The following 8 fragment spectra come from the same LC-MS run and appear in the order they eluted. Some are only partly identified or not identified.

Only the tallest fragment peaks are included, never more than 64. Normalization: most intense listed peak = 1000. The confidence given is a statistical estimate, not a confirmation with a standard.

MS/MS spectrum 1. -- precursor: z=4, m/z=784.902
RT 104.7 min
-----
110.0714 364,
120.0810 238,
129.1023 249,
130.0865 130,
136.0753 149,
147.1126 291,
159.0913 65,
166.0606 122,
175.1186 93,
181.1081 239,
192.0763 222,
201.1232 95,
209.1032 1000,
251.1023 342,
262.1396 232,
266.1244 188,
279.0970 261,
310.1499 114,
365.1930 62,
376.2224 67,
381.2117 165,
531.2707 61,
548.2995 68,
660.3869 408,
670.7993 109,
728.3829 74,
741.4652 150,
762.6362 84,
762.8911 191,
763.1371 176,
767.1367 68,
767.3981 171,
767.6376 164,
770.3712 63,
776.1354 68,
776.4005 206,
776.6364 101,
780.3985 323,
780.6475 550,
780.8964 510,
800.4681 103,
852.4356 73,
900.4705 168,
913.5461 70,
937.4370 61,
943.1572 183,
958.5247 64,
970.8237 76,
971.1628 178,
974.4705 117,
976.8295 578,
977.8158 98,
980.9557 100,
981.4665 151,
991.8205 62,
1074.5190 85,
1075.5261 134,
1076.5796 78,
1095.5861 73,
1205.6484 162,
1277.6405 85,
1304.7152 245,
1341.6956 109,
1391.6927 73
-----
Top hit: AHTEGSTVVRPLLHEFVSDRETWNIDK - weak
What each peak is:
147.1126 → y1
262.1396 → y2
776.4005 → y6
531.2707 → y8++
943.1572 → y24+++
976.8295 → y25+++
767.1367 → y26++++
209.1032 → b2
310.1499 → b3
129.1023 → y1-H2O
130.0865 → y1-NH3
181.1081 → a2
780.3985 → parent-H2O++++
780.6475 → parent-NH3++++
201.1232 → int TV
110.0714 → immonium H
120.0810 → immonium F
159.0913 → immonium W
780.8964 → parent-NH3++++ 13C

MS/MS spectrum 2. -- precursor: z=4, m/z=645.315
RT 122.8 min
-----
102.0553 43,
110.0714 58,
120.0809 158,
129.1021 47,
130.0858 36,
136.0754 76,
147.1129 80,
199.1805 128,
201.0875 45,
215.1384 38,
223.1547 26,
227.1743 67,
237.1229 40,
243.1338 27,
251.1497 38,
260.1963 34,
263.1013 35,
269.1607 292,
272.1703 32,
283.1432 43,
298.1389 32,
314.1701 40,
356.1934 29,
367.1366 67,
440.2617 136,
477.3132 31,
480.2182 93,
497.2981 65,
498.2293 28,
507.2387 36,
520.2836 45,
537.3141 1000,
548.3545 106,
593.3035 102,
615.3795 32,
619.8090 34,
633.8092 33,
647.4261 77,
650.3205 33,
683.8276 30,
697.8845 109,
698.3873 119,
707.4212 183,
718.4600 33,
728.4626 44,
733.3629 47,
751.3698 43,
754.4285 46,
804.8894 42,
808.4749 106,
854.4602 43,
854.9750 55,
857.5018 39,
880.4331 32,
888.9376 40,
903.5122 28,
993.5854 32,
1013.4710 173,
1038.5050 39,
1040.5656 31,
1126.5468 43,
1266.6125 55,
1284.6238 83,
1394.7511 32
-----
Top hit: FYTYINPAEIEAQFDEDEKKK - strong
What each peak is:
147.1129 → y1
1038.5050 → y8
683.8276 → y11++
804.8894 → y13++
888.9376 → y15++
129.1021 → y1-H2O
130.0858 → y1-NH3
880.4331 → y15-NH3++
283.1432 → a2
102.0553 → immonium E
120.0809 → immonium F
136.0754 → immonium Y
Likely also present: DNHLLGTFDLTGIPPAPR (3+), giving y2 272.1703, b3 367.1366, y4 440.2617, b4 480.2182, y5 537.3141, b5 593.3035, b6 650.3205, y7 707.4212, b7 751.3698, b9 1013.4710, b10 1126.5468, b12 1284.6238

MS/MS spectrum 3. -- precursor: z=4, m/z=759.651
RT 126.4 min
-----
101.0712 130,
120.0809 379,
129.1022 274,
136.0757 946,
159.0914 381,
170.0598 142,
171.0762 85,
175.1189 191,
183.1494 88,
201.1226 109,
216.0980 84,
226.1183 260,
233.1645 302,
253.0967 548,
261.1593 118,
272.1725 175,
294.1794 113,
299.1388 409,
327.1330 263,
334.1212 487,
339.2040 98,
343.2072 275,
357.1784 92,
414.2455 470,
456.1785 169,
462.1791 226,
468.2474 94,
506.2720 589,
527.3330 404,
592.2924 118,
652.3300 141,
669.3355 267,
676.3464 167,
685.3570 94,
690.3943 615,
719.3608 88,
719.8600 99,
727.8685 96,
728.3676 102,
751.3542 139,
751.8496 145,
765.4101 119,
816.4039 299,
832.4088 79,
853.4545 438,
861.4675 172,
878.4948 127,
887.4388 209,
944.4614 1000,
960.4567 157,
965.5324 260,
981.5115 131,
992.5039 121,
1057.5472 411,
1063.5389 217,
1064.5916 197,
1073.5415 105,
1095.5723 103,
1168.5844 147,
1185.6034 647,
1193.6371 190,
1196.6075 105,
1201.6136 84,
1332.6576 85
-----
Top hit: LFPQLEGKVESVTGGSPLTNQYYLAAPR - strong
What each peak is:
175.1189 → y1
272.1725 → y2
343.2072 → y3
414.2455 → y4
527.3330 → y5
690.3943 → y6
853.4545 → y7
981.5115 → y8
1095.5723 → y9
1196.6075 → y10
261.1593 → b2
233.1645 → a2
216.0980 → int TGG
339.2040 → int PQL
468.2474 → int PQLE
101.0712 → immonium Q
120.0809 → immonium F
136.0757 → immonium Y
Likely also present: WM(+15.99)QLGAFYPFSR (2+), giving b2 334.1212, b3 462.1791, y4 506.2720, y5 669.3355, y6 816.4039, y7 887.4388, y8 944.4614, y9 1057.5472, y10 1185.6034

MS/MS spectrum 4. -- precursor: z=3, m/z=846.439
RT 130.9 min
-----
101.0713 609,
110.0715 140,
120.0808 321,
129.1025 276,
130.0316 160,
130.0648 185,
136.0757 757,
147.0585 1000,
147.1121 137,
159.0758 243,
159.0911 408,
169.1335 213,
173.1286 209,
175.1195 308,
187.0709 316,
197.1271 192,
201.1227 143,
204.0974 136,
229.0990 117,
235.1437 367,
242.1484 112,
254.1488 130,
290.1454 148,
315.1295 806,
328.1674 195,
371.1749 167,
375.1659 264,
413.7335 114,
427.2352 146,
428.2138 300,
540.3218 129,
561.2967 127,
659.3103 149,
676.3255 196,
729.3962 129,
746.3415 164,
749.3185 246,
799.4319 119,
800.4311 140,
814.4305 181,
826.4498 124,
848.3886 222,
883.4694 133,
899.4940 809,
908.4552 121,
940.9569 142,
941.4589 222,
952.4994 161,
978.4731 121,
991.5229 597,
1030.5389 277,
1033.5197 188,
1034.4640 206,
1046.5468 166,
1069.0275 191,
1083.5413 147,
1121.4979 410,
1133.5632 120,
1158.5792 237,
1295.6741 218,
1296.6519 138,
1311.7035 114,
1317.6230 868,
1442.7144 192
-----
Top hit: DAQLQPMVVLFHQMPPTSTIQR - strong
What each peak is:
175.1195 → y1
899.4940 → y8
1030.5389 → y9
1158.5792 → y10
1295.6741 → y11
1442.7144 → y12
991.5229 → y17++
187.0709 → b2
315.1295 → b3
428.2138 → b4
1046.5468 → y18-H2O++
908.4552 → b16-NH3++
159.0758 → a2
328.1674 → int PMV
427.2352 → int PMVV
540.3218 → int PMVVL
101.0713 → immonium Q
110.0715 → immonium H
120.0808 → immonium F

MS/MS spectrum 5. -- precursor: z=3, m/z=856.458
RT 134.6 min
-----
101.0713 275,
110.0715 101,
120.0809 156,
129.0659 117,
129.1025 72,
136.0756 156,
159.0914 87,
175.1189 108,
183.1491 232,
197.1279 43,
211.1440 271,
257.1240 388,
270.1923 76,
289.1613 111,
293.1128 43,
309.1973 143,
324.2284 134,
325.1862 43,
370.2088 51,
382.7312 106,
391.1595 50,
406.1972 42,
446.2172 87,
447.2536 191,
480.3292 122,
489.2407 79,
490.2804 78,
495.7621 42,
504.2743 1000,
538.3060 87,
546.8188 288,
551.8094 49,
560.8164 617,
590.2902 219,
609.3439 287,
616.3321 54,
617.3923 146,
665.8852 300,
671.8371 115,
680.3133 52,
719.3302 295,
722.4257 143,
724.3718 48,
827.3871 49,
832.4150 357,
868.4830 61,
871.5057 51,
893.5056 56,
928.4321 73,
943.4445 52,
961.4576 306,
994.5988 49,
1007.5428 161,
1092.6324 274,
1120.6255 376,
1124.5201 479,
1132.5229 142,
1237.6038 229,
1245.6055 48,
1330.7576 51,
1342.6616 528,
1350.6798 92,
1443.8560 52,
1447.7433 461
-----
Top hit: RIPLHFENIPLLYEIETAENR - very strong
What each peak is:
175.1189 → y1
289.1613 → y2
489.2407 → y4
590.2902 → y5
719.3302 → y6
832.4150 → y7
961.4576 → y8
1124.5201 → y9
1237.6038 → y10
1350.6798 → y11
1447.7433 → y12
724.3718 → y12++
270.1923 → b2
480.3292 → b4
617.3923 → b5
309.1973 → b5++
382.7312 → b6++
893.5056 → b7
447.2536 → b7++
1007.5428 → b8
504.2743 → b8++
1120.6255 → b9
560.8164 → b9++
609.3439 → b10++
1330.7576 → b11
665.8852 → b11++
1443.8560 → b12
722.4257 → b12++
868.4830 → b14++
943.4445 → y8-H2O
495.7621 → b8-NH3++
551.8094 → b9-H2O++
1092.6324 → a9
183.1491 → int IP-CO
211.1440 → int IP
293.1128 → int YE
324.2284 → int IPL
325.1862 → int NIP
391.1595 → int FEN
406.1972 → int LYE
616.3321 → int PLLYE
110.0715 → immonium H
120.0809 → immonium F
136.0756 → immonium Y

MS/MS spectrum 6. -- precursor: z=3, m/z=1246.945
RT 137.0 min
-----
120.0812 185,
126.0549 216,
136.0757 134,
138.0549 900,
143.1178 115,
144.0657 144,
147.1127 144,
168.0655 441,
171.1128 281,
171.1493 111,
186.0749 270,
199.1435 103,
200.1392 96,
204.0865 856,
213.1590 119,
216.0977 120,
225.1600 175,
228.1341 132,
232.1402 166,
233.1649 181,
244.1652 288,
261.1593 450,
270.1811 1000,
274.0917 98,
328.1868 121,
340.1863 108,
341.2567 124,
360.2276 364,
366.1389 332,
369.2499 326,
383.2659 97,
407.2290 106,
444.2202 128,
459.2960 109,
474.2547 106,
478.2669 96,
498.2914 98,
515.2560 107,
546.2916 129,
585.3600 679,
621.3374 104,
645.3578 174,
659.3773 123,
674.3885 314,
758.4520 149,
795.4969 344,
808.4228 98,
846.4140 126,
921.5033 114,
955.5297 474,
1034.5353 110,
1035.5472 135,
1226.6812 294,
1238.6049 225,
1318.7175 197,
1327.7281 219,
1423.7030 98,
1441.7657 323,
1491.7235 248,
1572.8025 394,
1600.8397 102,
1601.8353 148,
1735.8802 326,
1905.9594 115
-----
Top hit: GLVVLDC(+57.02)PTDAC(+57.02)FIYIYQYEPYLRDPVAYPK - strong
What each peak is:
147.1127 → y1
244.1652 → y2
407.2290 → y3
478.2669 → y4
674.3885 → y6
1318.7175 → y11
1491.7235 → y24++
171.1128 → b2
270.1811 → b3
369.2499 → b4
143.1178 → a2
341.2567 → a4
328.1868 → int VLD
120.0812 → immonium F
136.0757 → immonium Y

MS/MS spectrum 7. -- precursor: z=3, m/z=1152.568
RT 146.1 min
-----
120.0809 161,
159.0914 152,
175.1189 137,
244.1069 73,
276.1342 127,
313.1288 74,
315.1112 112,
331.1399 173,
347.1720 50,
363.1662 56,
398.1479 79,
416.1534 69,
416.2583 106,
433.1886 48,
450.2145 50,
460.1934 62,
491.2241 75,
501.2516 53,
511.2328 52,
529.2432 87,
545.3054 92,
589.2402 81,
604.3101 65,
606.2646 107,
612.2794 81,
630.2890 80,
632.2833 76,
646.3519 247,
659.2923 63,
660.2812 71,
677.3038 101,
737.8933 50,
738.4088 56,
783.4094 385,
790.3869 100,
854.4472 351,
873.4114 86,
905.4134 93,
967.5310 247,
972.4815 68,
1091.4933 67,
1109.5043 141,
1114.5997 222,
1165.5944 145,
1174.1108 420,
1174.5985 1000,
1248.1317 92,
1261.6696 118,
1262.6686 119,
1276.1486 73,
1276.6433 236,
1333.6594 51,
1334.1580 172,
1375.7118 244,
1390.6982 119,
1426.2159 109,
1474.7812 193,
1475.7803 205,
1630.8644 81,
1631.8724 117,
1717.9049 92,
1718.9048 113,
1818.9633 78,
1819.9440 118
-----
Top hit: WGSFQALDGFPGC(+57.02)TLTSGVVNFFLAHTEQLR - very strong
What each peak is:
175.1189 → y1
416.2583 → y3
545.3054 → y4
646.3519 → y5
783.4094 → y6
854.4472 → y7
967.5310 → y8
1114.5997 → y9
1261.6696 → y10
1375.7118 → y11
1474.7812 → y12
737.8933 → y12++
1630.8644 → y14
1717.9049 → y15
1818.9633 → y16
1276.1486 → y23++
1333.6594 → y24++
244.1069 → b2
331.1399 → b3
606.2646 → b5
677.3038 → b6
790.3869 → b7
905.4134 → b8
1109.5043 → b10
313.1288 → b3-H2O
460.1934 → b4-H2O
589.2402 → b5-NH3
659.2923 → b6-H2O
660.2812 → b6-NH3
1091.4933 → b10-H2O
276.1342 → int FQ
315.1112 → int PGC(+57.02)
347.1720 → int FQA
363.1662 → int SFQ
529.2432 → int PGC(+57.02)TL
630.2890 → int PGC(+57.02)TLT
120.0809 → immonium F
159.0914 → immonium W
1262.6686 → y10 13C
1475.7803 → y12 13C
1631.8724 → y14 13C
1718.9048 → y15 13C

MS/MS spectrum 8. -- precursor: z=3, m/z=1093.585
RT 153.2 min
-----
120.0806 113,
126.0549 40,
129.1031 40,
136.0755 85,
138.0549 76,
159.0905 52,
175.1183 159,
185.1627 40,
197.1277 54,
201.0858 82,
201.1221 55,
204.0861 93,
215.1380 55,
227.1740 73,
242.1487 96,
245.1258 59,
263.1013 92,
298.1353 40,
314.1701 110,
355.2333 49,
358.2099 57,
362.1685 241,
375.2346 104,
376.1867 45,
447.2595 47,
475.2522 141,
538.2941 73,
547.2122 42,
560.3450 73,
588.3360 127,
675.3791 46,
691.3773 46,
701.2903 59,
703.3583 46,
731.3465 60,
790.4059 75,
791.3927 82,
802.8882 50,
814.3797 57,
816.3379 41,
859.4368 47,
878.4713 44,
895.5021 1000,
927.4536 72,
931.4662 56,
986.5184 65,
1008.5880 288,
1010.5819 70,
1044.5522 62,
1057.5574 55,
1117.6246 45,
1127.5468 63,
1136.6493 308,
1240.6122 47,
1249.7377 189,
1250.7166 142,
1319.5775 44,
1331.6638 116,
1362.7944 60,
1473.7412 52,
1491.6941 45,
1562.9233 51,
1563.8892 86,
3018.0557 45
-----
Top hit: FDVLLSDPVASC(+57.02)GELIAELLQIPFLYSIR - very strong
What each peak is:
175.1183 → y1
375.2346 → y3
538.2941 → y4
895.5021 → y7
1008.5880 → y8
1136.6493 → y9
1249.7377 → y10
1362.7944 → y11
1562.9233 → y13
263.1013 → b2
362.1685 → b3
475.2522 → b4
588.3360 → b5
675.3791 → b6
790.4059 → b7
986.5184 → b9
1057.5574 → b10
358.2099 → y3-NH3
878.4713 → y7-NH3
447.2595 → a4
560.3450 → a5
197.1277 → int PV
201.0858 → int AE
201.1221 → int LS
227.1740 → int LL
242.1487 → int LQ
245.1258 → int PF
314.1701 → int IAE
355.2333 → int LLQ
120.0806 → immonium F
136.0755 → immonium Y

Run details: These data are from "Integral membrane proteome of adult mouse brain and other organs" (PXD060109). The sample is from Mus musculus. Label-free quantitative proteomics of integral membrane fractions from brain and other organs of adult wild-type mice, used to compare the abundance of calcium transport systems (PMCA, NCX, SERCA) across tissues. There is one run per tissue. Experimental condition: genotype: wild type; material: intestine; extract: integral membrane fraction (carbonate-extracted); time: adult. enzyme=trypsin.